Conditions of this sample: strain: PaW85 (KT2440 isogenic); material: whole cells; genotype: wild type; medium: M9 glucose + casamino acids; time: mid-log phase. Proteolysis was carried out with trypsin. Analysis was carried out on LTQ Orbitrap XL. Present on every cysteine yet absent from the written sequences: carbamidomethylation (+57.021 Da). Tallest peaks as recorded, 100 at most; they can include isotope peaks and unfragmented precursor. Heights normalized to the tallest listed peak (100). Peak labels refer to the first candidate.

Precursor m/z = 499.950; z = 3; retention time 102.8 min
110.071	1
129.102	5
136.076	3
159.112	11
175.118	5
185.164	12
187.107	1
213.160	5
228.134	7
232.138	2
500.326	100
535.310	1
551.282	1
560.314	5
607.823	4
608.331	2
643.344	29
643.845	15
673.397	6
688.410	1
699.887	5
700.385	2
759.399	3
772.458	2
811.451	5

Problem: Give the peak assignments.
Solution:
175.118 → y1+
232.138 → y2+
759.399 → y7+
551.282 → y10++
607.823 → y11++
643.344 → y12++
699.887 → y13++
213.160 → b2+
185.164 → a2+
643.845 → y12++ isotope
700.385 → y13++ isotope

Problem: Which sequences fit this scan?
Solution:
1. VLAIARDPSTLEGR, high

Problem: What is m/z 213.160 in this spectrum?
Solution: Peak m/z 213.160 -> b2+: the first 2 residues (VL), charge 1+.

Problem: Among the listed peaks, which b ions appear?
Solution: b2.

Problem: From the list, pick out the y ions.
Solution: y1, y2, y7, y10, y11, y12 and y13.